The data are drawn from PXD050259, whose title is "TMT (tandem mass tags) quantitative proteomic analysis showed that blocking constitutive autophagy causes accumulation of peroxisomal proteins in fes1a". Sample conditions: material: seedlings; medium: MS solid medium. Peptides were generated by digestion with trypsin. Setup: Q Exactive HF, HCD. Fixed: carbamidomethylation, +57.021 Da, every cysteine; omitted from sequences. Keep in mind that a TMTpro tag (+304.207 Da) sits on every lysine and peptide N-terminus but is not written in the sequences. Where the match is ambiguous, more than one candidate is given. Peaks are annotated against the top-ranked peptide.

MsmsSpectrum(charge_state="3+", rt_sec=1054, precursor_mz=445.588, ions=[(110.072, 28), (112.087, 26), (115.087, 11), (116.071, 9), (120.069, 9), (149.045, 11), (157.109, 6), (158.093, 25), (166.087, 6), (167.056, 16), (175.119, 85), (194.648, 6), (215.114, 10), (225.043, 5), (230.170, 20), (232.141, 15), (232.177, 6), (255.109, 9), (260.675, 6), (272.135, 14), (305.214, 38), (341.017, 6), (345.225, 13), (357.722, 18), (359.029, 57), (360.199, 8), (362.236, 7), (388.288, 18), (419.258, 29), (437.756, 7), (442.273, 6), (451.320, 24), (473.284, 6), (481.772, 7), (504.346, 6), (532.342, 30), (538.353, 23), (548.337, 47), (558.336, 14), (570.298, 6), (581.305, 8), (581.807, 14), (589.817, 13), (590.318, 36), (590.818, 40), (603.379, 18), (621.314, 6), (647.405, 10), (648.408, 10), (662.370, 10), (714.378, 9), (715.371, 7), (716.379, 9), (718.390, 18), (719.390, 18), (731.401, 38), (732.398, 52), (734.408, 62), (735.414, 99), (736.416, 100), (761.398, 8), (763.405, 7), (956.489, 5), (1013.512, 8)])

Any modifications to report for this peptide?
No reportable modification.

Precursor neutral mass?
It comes to 1333.742 Da, via (m/z − 1.00728) × 3.

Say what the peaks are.
175.119 [y1 +R], 232.141 [y2 +G], 345.225 [y3 +I], 558.336 [y5 +NV], 357.722 [y6²⁺ +R], 362.236 [b1 +G], 621.314 [b4 +SGD], 157.109 [y1-H2O], 158.093 [y1-NH3], 215.114 [y2-NH3], 956.489 [y9-NH3], 112.087 [imm R-NH3], 305.214 [whole tag]

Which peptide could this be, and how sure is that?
{"GSGDRNVIGR": "99%"}

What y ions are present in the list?
y1, y2, y3, y5 and y6.